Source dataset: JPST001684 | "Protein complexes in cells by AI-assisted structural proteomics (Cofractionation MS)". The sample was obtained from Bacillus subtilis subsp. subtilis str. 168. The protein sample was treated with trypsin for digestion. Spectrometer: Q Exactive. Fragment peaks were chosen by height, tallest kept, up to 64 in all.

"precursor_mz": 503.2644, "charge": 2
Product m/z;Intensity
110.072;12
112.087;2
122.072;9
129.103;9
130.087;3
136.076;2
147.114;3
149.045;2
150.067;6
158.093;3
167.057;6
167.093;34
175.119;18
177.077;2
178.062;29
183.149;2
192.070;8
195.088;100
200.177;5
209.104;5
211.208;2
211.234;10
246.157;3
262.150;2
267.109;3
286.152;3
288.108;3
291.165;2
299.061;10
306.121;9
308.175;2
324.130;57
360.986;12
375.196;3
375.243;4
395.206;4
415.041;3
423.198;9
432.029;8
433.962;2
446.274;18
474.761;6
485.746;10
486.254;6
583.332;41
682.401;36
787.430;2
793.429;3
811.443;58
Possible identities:
  GHEVHALSR, 99%
Formula: C42H68N16O13
Theoretical neutral mass: 1004.5152 Da
Precursor error: -0.9 ppm
Share of listed intensity explained: 71%
Bond coverage: 6 of 8
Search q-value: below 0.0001
Protein: Benzil reductase ((S)-benzoin forming) (yueD, O32099)
Position in protein: 25-33
Protein's organism: Bacillus subtilis
Precursor neutral mass: 1004.514 Da
Order not fixed by the main ion series: G1-H2, A6-L7
Fragment annotation: 175.119 y1, 262.150 y2, 446.274 y4, 583.332 y5, 682.401 y6, 811.443 y7, 195.088 b2, 324.130 b3, 423.198 b4, 158.093 y1-17, 793.429 y7-18, 177.077 b2-18, 306.121 b3-18, 167.093 a2, 395.206 a4, 209.104 int. HA, 267.109 int. HE, 308.175 int. VHA, 110.072 imm H, 112.087 imm R-17